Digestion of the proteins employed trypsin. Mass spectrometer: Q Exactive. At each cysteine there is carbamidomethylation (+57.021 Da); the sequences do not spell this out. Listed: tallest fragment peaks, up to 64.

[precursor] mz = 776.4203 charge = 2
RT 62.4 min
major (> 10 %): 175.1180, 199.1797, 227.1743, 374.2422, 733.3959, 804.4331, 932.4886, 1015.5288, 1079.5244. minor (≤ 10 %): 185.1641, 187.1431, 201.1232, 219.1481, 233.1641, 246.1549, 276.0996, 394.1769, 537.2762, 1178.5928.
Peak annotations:
ion	m/z
y1	175.1180
y2	246.1549
y5	537.2762
y7	733.3959
y8	804.4331
y9	932.4886
y10	1079.5244
y11	1178.5928
b2	227.1743
b3	374.2422
y10-CH4SO	1015.5288
a2	199.1797
int. M(+15.99)Q	276.0996
int. FVM(+15.99)	394.1769
Sequences that fit:
- LLFVM(+15.99)QAPVSGFAR [0.99]
Calculated monoisotopic mass: 1550.8279 Da
Observed mass: 1550.826 Da
Order not fixed by the main ion series: P8-V9, S10-F12